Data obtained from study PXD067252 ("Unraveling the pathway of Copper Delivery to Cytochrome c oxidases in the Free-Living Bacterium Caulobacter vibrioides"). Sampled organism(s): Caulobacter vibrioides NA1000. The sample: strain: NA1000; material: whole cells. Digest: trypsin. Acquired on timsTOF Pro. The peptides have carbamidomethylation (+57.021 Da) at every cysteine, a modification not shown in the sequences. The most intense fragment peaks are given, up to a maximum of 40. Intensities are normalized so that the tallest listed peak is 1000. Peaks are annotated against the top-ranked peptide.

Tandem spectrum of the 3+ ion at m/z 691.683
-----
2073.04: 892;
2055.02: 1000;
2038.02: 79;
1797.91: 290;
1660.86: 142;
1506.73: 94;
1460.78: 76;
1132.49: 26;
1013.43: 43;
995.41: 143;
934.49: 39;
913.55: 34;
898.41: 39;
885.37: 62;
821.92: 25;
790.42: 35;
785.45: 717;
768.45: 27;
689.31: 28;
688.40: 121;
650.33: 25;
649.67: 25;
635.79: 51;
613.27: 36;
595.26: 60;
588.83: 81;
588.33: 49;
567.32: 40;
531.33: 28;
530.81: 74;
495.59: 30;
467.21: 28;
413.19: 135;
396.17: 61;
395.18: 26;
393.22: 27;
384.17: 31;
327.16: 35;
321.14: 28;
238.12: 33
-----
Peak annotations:
2073.04,parent
785.45,y(7)
1797.91,y(16)
995.41,b(9)-H2O
1660.86,y(15)
413.19,b(3)
688.40,y(6)
1460.78,y(13)
530.81,y(9)++
396.17,b(3)-NH3
595.26,b(5)-H2O
635.79,b(11)-H2O++
588.33,y(10)++
1013.43,b(9)
898.41,b(8)
613.27,b(5)
913.55,y(8)
467.21,b(4)-NH3
393.22,y(7)++
395.18,b(3)-H2O
821.92,y(15)-H2O++
First choice: QFHAELGDDFKPSALLER (highly likely)
Formula: C93H141N25O29
Backbone bonds with an ion: 8 of 17
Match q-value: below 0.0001
Protein's organism: Caulobacter vibrioides
Order not fixed by the main ion series: Q1-F2, A4-E5, L6-D8, S13-R18